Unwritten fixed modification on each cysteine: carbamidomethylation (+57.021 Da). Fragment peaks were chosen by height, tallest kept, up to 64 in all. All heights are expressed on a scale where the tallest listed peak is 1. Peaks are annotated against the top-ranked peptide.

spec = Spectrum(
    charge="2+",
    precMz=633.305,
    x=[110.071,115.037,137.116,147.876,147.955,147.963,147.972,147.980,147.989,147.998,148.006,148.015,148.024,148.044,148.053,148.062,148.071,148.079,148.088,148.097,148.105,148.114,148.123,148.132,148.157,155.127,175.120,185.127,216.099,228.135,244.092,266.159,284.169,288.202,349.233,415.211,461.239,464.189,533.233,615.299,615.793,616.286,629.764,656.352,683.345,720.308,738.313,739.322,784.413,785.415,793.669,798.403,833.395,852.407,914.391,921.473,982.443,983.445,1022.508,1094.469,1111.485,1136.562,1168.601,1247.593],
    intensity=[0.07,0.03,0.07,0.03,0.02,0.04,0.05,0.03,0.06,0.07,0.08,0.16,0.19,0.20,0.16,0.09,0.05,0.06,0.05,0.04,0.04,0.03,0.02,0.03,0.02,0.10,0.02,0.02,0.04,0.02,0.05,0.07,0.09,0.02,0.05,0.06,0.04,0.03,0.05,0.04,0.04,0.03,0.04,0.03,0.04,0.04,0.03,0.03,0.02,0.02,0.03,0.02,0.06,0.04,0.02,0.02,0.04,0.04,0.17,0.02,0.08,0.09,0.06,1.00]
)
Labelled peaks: 155.127: y1 +K(+8), 284.169: y2 +E, 415.211: y3 +M, 656.352: y5 +QL, 784.413: y6 +Q, 921.473: y7 +H, 461.239: y7^2, 1022.508: y8 +T, 1136.562: y10 +GG, 244.092: b3 +EGG, 738.313: b7, 982.443: b9 +LM, 1111.485: b10 +E, 137.116: y1-H2O, 266.159: y2-H2O, 464.189: b5-H2O, 720.308: b7-H2O, 833.395: b8-H2O, 1094.469: b10-NH3, 216.099: a3, 110.071: H immonium, 983.445: b9+i
Call: EGGTHQQLMEK(+8) [firm, 99%]
Mods: a heavy SILAC label on K11
Elemental formula: C45[13C]6H84N14[15N]2O19S
Share of listed intensity explained: 29%
Bonds covered: 9 of 10
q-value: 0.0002
Protein: Antigen peptide transporter 1 (TAP1, Q03518)
Species: Homo sapiens
Order taken from the database: none

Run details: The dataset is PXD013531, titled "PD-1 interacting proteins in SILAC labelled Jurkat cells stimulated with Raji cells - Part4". Species sampled: Homo sapiens. Sample conditions: strain: Jurkat T cells with heavy-labelled Raji B cells; material: PD-1-OST affinity-purified complexes from cell lysate; extract: Strep-Tactin affinity purification. The peptides come from proteins digested with trypsin. The spectra were recorded on Orbitrap Fusion Lumos. The software merged each recognised isotope cluster into one peak at charge 1.